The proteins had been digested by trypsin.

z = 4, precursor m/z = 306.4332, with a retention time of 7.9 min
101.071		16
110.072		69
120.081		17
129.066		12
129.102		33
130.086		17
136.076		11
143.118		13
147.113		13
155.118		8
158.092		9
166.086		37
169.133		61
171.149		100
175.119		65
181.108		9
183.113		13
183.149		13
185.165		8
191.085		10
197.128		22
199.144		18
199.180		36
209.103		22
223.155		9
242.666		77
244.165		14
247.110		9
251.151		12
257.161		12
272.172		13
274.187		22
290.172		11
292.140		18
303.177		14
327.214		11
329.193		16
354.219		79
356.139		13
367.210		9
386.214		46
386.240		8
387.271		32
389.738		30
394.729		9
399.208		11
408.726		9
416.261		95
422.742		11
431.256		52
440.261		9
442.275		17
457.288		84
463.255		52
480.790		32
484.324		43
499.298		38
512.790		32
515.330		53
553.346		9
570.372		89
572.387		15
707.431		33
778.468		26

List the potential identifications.
1. VVVM[Oxidation]AHLGRPK | 0.99

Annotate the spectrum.
171.149 a2+, 570.372 y5+, 457.288 y4+, 354.219 y6++, 110.072 immonium H, 431.256 y8-CH4SO++, 463.255 y8++, 707.431 y6+, 129.102 y1-H2O+, 480.790 y9-CH4SO++, 512.790 y9++, 389.738 y7++, 778.468 y7+, 199.144 b2+, 130.086 y1-NH3+, 244.165 y2+, 147.113 y1+, 356.139 int(M[Oxidation]AH), 327.214 int(LGR), 553.346 y5-NH3+, 440.261 y4-NH3+

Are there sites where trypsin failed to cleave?
Zero missed sites.

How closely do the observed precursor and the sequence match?
Calculated m/z 306.4327 implies an error of +1.7 ppm.

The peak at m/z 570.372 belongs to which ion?
m/z 570.372 is identified as y5+, representing the last 5 residues (LGRPK), charge 1+.

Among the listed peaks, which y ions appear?
y1, y2, y4, y5, y6, y7, y8 and y9.